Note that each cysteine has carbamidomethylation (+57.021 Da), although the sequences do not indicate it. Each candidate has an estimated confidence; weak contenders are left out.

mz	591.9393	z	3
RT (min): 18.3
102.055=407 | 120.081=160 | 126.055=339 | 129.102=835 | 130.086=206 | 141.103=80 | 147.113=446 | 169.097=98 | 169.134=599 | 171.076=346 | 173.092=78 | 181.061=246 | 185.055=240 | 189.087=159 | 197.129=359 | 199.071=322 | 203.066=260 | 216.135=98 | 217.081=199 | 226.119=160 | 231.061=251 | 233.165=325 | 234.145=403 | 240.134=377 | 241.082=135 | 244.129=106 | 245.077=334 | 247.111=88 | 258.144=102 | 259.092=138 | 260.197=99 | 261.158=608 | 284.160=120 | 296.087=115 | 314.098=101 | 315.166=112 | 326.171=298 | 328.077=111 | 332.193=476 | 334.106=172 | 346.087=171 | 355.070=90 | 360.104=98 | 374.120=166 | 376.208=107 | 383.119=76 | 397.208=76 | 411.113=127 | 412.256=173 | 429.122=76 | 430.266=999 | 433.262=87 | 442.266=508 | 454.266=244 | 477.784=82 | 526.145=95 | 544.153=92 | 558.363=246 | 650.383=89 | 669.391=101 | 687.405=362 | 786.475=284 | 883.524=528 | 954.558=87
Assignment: ESDDDEEAPVEKPVSK [99%]
Formula: C73H116N18O33
Theoretical neutral mass: 1772.7952 Da
Bond coverage: 9 of 15
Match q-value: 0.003
Neutral mass: 1772.796 Da
Cleavage: one end was not made by the enzyme
Order not shown by the fragments: E1-S2, D3-E7, P13-V14
Peak assignments:
102.055=407 [a1] | 120.081=160 [unassigned] | 126.055=339 [unassigned] | 129.102=835 [y1-H2O] | 130.086=206 [y1-NH3] | 141.103=80 [unassigned] | 147.113=446 [y1] | 169.097=98 [unassigned] | 169.134=599 [unassigned] | 171.076=346 [unassigned] | 173.092=78 [unassigned] | 181.061=246 [unassigned] | 185.055=240 [unassigned] | 189.087=159 [a2] | 197.129=359 [unassigned] | 199.071=322 [b2-H2O] | 203.066=260 [unassigned] | 216.135=98 [y2-H2O] | 217.081=199 [b2] | 226.119=160 [unassigned] | 231.061=251 [unassigned] | 233.165=325 [unassigned] | 234.145=403 [y2] | 240.134=377 [unassigned] | 241.082=135 [unassigned] | 244.129=106 [unassigned] | 245.077=334 [unassigned] | 247.111=88 [unassigned] | 258.144=102 [unassigned] | 259.092=138 [unassigned] | 260.197=99 [unassigned] | 261.158=608 [unassigned] | 284.160=120 [int(PVS)] | 296.087=115 [unassigned] | 314.098=101 [b3-H2O] | 315.166=112 [unassigned] | 326.171=298 [int(PVE)] | 328.077=111 [unassigned] | 332.193=476 [unassigned] | 334.106=172 [unassigned] | 346.087=171 [int(DDD)] | 355.070=90 [unassigned] | 360.104=98 [int(DDE)] | 374.120=166 [int(DEE)] | 376.208=107 [unassigned] | 383.119=76 [unassigned] | 397.208=76 [int(EAPV)] | 411.113=127 [unassigned] | 412.256=173 [y4-H2O] | 429.122=76 [b4-H2O] | 430.266=999 [y4] | 433.262=87 [y8-H2O^2] | 442.266=508 [y8^2] | 454.266=244 [int(PVEK)] | 477.784=82 [y9^2] | 526.145=95 [unassigned] | 544.153=92 [b5-H2O] | 558.363=246 [y5] | 650.383=89 [int(PVEKPV)] | 669.391=101 [y6-H2O] | 687.405=362 [y6] | 786.475=284 [y7] | 883.524=528 [y8] | 954.558=87 [y9]

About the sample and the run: Sample from Drosophila melanogaster. The study asks how Drosophila Neuroligin 2 (DNlg2) controls F-actin assembly at the neuromuscular junction. Mass spectrometry was used to find DNlg2-interacting proteins. One experiment used GFP-Trap pull-down of EGFP-tagged DNlg2 against a GFP-only control. The other used GST pull-downs of the extracellular and intracellular DNlg2 fragments incubated with adult fly head lysate. Sample conditions: extract: affinity pull-down. Proteins were subjected to digestion with trypsin. These are HCD spectra acquired on Q Exactive.